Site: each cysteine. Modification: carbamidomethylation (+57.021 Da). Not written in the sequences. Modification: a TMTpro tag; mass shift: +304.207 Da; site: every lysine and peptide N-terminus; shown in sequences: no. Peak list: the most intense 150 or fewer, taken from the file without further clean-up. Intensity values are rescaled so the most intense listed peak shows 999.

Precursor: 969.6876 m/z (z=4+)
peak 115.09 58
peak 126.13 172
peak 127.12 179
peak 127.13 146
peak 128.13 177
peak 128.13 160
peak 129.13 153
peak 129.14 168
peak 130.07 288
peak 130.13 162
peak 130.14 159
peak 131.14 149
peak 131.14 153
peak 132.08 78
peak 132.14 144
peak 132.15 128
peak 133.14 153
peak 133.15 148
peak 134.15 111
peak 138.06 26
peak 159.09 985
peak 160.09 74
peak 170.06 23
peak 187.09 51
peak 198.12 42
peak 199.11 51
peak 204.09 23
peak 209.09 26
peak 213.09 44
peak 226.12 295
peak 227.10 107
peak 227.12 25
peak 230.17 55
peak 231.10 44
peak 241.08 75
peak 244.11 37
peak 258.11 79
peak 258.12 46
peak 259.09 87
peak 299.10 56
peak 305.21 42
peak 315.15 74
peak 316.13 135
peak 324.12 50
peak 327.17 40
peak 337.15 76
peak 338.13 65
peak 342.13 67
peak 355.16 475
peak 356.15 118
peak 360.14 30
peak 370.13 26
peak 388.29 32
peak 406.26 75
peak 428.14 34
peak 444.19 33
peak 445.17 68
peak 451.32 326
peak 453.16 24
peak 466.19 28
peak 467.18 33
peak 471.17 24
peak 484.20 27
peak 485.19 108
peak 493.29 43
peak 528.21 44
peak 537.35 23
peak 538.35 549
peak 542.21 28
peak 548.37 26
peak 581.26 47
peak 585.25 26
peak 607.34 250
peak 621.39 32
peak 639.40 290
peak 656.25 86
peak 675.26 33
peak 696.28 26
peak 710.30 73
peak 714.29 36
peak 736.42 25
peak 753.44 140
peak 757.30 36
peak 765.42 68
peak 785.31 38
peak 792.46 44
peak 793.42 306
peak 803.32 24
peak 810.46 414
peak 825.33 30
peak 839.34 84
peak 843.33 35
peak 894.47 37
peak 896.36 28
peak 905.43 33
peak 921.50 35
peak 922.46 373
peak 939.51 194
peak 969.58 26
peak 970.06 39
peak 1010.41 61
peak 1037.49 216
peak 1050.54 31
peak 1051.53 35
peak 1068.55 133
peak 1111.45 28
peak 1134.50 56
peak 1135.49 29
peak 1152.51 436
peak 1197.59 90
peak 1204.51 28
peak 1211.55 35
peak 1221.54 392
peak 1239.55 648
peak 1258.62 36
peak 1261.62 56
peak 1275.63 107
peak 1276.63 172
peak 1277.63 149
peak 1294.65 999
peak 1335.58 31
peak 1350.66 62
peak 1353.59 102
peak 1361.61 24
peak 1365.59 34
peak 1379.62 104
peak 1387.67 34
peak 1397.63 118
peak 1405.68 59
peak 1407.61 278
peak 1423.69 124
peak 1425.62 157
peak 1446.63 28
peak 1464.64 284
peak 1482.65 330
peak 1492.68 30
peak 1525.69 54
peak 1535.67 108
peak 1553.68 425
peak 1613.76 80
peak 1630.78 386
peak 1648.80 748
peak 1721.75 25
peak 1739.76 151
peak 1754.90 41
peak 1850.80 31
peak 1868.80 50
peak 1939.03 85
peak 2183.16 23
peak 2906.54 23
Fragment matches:
mz,ion
126.13,tag reporter
127.12,tag reporter
127.13,tag reporter
128.13,tag reporter
128.13,tag reporter
129.13,tag reporter
129.14,tag reporter
130.13,tag reporter
130.14,tag reporter
131.14,tag reporter
131.14,tag reporter
132.14,tag reporter
132.15,tag reporter
133.14,tag reporter
133.15,tag reporter
134.15,tag reporter
159.09,immonium W
160.09,immonium W isotope
198.12,int(PQ-28)
199.11,int(EP-28)
209.09,int(EP-18)
213.09,int(ET-18)
226.12,int(PQ)
227.10,int(EP)
227.12,int(PQ) isotope
231.10,int(ET)
241.08,int(EE-18)
244.11,int(WG)
258.11,int(QE)
258.12,int(AW)
259.09,int(EE)
305.21,cleaved tag
315.15,int(WGA)
316.13,int(WE)
337.15,int(EPQ-18)
338.13,int(EPE-18)
342.13,int(EET-18)
355.16,int(EPQ)
356.15,int(EPE)
360.14,int(EET)
406.26,b_1
444.19,int(GAWE)
445.17,int(WEE)
451.32,y_1
484.20,int(EPQE)
485.19,int(EPEE)
493.29,b_2
538.35,y_2
542.21,int(PEEEG)
581.26,int(PQEPE)
607.34,b_3
621.39,y_3-18
639.40,y_3
656.25,int(PEEEGN)
710.30,int(PQEPEE)
736.42,y_4-17
753.44,y_4
765.42,a_4
792.46,y_5-18
793.42,b_4
810.46,y_5
894.47,a_5
905.43,b_5-17
921.50,y_6-18
922.46,b_5
939.51,y_6
1037.49,b_6
1050.54,y_7-18
1051.53,y_7-17
1068.55,y_7
1134.50,b_7-18
1135.49,b_7-17
1152.51,b_7
1197.59,y_8
1211.55,a_8
1221.54,b_8-18
1239.55,b_8
1276.63,y_9-18
1277.63,y_9-18 isotope
1294.65,y_9
1397.63,a_9
1405.68,y_10-18
1407.61,b_9-18
1423.69,y_10
1425.62,b_9
1464.64,b_10-18
1482.65,b_10
1525.69,a_11
1535.67,b_11-18
1553.68,b_11
1630.78,y_12-18
1648.80,y_12
1721.75,b_12-18
1739.76,b_12
1850.80,b_13-18
1868.80,b_13
Interpretation: TSNWEDDSWGAWEETEPQEPEEEGNTSK [near certain, 99%]
Modified residues: only the fixed ones
Elemental formula: C154[13C]14H241N37[15N]4O64
Theoretical neutral mass: 3874.7215 Da
Share of listed intensity explained: 86%
Bonds covered: 24 of 27
Order not shown by the fragments: E14-E16, P17-Q18

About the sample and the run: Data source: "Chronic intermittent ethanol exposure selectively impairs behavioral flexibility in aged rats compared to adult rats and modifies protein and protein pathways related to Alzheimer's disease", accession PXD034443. Species: Rattus norvegicus. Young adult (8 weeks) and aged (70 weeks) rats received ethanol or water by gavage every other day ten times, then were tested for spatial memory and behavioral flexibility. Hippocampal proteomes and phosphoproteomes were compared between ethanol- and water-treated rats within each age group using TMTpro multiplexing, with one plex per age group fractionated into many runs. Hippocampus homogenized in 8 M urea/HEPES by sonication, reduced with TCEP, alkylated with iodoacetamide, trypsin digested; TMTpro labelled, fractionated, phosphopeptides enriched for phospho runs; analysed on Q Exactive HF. Conditions of this sample: material: hippocampus; time: young adult (8 weeks old at start); tmt mix: ethanol gavage and water gavage rats; fraction: 5. Digested with trypsin. The instrument in this experiment was Q Exactive HF.